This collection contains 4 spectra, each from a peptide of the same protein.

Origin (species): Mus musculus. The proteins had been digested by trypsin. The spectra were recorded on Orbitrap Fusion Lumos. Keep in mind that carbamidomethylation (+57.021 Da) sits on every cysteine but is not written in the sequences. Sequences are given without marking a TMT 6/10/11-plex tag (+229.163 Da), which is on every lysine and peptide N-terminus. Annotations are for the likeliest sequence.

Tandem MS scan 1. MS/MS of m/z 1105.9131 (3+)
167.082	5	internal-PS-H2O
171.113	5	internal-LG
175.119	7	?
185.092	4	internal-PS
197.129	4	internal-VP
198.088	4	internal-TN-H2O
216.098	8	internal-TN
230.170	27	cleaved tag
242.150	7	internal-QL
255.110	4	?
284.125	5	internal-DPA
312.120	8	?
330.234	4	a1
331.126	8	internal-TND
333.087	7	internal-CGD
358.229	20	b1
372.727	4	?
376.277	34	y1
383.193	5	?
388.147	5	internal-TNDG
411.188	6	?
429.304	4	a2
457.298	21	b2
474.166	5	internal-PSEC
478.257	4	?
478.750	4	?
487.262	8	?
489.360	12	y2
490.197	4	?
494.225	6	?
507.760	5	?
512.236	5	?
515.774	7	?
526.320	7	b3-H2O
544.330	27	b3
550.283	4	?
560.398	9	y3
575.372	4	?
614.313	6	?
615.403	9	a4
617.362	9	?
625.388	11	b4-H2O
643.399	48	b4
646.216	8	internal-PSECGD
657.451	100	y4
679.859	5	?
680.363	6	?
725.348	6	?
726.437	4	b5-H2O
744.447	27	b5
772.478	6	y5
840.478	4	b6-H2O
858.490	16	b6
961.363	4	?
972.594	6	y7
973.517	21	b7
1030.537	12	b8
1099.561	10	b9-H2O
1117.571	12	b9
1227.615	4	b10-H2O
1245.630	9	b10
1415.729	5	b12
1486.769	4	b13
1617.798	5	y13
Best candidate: QVSVTNDGSQLGALVPSECGDLSDPALK
Confidence: 99%
Alternative assignments: none close

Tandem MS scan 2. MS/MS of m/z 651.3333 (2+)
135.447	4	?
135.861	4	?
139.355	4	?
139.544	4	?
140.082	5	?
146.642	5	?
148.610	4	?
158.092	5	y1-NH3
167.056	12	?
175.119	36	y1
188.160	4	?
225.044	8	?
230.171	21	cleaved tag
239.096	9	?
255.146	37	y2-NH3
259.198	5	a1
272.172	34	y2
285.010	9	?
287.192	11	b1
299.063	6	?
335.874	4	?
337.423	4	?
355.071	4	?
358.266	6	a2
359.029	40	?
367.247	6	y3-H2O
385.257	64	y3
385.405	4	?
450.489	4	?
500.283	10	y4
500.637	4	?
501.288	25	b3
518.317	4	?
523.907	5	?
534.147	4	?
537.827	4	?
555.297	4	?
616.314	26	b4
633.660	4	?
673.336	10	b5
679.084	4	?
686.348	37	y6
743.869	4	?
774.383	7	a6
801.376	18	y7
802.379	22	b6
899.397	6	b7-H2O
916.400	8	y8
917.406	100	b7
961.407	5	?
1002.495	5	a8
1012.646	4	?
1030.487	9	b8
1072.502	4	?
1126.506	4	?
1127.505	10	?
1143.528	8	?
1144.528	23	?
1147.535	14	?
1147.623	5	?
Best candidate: GVDDGEDIPR
Confidence: 99%
Alternative assignments: none close

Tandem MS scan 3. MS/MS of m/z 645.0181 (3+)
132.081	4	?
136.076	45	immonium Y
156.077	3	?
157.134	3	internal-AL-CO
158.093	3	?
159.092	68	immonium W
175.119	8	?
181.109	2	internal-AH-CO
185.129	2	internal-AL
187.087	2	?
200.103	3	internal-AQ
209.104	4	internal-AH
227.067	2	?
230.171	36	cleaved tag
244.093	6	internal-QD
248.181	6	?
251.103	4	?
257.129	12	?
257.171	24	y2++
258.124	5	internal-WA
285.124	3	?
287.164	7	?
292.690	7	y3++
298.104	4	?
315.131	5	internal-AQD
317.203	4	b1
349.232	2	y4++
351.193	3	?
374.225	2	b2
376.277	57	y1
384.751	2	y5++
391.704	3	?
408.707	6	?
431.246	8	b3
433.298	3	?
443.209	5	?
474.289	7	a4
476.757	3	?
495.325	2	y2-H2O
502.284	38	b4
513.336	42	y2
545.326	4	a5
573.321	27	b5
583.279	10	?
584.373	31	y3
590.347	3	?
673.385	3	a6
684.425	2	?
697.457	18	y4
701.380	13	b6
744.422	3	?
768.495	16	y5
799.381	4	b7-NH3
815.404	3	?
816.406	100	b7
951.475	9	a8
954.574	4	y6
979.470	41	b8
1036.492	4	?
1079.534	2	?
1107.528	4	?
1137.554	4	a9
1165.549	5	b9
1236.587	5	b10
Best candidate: SGGAAQDYWALAHK
Confidence: 99%
Alternative assignments: none close

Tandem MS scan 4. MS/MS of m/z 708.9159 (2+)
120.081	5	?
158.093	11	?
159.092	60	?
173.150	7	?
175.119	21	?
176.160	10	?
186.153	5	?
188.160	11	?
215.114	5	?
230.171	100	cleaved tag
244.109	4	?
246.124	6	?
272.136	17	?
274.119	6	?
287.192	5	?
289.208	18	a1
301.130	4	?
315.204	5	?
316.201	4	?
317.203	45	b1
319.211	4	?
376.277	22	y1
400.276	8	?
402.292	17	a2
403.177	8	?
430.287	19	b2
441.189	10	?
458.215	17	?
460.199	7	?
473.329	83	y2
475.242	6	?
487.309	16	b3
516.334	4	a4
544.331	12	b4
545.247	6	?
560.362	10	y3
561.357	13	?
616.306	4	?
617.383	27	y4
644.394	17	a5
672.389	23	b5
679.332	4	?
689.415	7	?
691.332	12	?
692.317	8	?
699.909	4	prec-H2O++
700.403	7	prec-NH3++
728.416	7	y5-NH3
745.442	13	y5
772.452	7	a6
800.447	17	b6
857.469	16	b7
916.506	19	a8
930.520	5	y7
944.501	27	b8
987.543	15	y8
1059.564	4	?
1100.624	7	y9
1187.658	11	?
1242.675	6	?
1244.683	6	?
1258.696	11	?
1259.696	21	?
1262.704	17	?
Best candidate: SLGGQQGSPK
Confidence: 99%
Alternative assignments: none close

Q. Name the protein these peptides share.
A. IQ motif and SEC7 domain-containing protein 1 (Iqsec1, Q8R0S2).

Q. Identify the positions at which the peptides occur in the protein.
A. QVSVTNDGSQLGALVPSECGDLSDPALK (195-222), SGGAAQDYWALAHK (334-347), SLGGQQGSPK (408-417), GVDDGEDIPR (686-695).

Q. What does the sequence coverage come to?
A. The protein has 961 residues and they cover 62 of them (6%).